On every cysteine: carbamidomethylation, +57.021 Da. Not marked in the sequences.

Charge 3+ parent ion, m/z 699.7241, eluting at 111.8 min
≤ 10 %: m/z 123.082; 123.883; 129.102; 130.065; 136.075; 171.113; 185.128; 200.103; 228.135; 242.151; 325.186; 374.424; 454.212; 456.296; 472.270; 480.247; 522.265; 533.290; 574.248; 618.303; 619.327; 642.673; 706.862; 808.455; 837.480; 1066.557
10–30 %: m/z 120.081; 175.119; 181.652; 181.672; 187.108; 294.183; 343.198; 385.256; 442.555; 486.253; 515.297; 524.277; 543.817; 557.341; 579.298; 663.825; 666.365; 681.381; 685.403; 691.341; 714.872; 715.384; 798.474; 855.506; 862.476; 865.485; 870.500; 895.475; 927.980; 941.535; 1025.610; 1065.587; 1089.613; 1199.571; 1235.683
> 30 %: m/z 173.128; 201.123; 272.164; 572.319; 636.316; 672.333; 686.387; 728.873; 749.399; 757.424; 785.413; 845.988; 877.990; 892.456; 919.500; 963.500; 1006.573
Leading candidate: TVAAPPVCVLGLGLIGGSIM[+15.9949]R, 99%
Modified residues: oxidation on M20
Mass error: +0.9 ppm
Order not fixed by the main ion series: T1-V2, P5-V9, S18-M20
Peak labels:
173.128	a2
175.119	y1
201.123	b2
228.135	int GLG
242.151	int VAA
272.164	b3
294.183	int PPV
325.186	b4-18
343.198	b4
454.212	int PPVC
515.297	y5-64
522.265	y4
572.319	y6-64
579.298	y5
618.303	y6-18
636.316	y6
666.365	int PPVCVL
685.403	y7-64
749.399	y7
845.988	y17-64^2+
855.506	y9-64
862.476	y8
877.990	y17^2+
895.475	b9
919.500	y9
1025.610	y11-64
1065.587	b11
1089.613	y11
1235.683	b13
Probable second peptide in the scan: TRRPSVCNAAETLLVDAAIAETALPR, 4+, precursor 699.63. Ions: y3 385.256, y4 456.296, y5 557.341, y6 686.387, y7 757.424

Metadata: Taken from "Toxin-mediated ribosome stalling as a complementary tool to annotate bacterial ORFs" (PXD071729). Species sampled: Mycobacterium tuberculosis H37Rv. Protease: trypsin. Acquisition instrument: Orbitrap Eclipse.